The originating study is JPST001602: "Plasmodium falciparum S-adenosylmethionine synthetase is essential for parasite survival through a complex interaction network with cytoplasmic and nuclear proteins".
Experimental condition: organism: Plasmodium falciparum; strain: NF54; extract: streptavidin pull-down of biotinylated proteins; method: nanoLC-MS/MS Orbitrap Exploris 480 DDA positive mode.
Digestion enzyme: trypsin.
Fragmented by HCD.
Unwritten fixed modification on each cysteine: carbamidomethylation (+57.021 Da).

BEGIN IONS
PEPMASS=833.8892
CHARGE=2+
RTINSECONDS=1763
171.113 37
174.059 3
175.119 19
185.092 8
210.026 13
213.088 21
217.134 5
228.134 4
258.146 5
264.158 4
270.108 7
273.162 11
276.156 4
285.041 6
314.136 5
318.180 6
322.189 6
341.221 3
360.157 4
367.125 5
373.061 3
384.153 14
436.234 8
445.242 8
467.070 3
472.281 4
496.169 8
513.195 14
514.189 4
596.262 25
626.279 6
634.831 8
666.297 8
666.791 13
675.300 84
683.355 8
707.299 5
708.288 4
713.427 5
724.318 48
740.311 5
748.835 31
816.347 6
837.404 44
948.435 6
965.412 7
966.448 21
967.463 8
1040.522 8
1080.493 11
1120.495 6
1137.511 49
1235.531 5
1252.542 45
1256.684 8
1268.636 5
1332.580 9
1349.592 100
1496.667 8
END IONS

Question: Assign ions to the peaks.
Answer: 175.119: y1+ +R; 322.189: y2+ +F; 436.234: y3+ +N; 596.262: y4+ +C; 724.318: y5+ +Q; 837.404: y6+ +I; 966.448: y7+ +E; 1080.493: y8+ +N; 1137.511: y9+ +G; 1252.542: y10+ +D; 1349.592: y11+ +P; 675.300: y11++; 1496.667: y12+ +F; 748.835: y12++; 171.113: b2+ +VA; 318.180: b3+ +F; 707.299: y5-NH3+; 948.435: y7-H2O+; 1120.495: y9-NH3+; 666.297: y11-H2O++; 666.791: y11-NH3++; 185.092: internal PD-CO; 213.088: internal PD; 270.108: internal PDG; 360.157: internal FPD; 384.153: internal PDGN; 513.195: internal PDGNE; 626.279: internal PDGNEI

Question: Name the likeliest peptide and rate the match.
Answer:
1. VAFPDGNEIQCNFR | 99%

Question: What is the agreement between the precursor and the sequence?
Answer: Referenced to the computed m/z of 833.8857, the error is +4.1 ppm.